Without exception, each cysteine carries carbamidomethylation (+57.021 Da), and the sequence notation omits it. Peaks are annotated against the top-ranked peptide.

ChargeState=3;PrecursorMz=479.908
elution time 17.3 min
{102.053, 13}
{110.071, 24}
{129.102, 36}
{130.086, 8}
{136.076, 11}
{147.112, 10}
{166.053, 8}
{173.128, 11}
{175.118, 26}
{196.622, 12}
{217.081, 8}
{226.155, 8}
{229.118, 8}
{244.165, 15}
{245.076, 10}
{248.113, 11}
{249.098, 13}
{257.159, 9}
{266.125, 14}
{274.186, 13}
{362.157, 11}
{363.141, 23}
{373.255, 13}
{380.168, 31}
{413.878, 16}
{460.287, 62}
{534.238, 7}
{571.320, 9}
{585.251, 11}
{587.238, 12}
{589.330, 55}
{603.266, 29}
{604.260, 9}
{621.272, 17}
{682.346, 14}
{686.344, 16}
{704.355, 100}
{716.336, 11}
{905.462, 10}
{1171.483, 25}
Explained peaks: 175.118 = y1 +R, 274.186 = y2 +V, 373.255 = y3 +V, 460.287 = y4 +S, 589.330 = y5 +E, 704.355 = y6 +D, 266.125 = b2 +QH, 380.168 = b3 +N, 534.238 = b5 +PG, 621.272 = b6 +S, 257.159 = y2-NH3, 571.320 = y5-H2O, 686.344 = y6-H2O, 248.113 = b2-H2O, 249.098 = b2-NH3, 362.157 = b3-H2O, 363.141 = b3-NH3, 603.266 = b6-H2O, 217.081 = int(ES), 229.118 = int(ID), 245.076 = int(DE), 110.071 = imm(H)
Proposed sequence: QHNPGSIDESVVR
Probability: 99%
Other contenders: none
Modified residues: none; Elemental formula: C59H96N20O22; Monoisotopic mass: 1436.7008 Da; Backbone bonds with an ion: 10 of 12; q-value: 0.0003; Source protein: Uncharacterized protein (SMACR_09109, A0A8S8ZIB2); Location: 107-119; Measured neutral mass: 1436.702 Da; Termini: one end was not made by the enzyme

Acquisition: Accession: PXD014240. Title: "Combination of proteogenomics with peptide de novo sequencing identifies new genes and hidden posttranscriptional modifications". Source species: Sordaria macrospora. Experimental condition: strain: R19027 (wild type); genotype: wild type; genome: PRJNA391581; material: mycelium; time: 7 days; medium: BMM liquid medium; method: trypsin digestion, pH 8. Digestion protease: trypsin.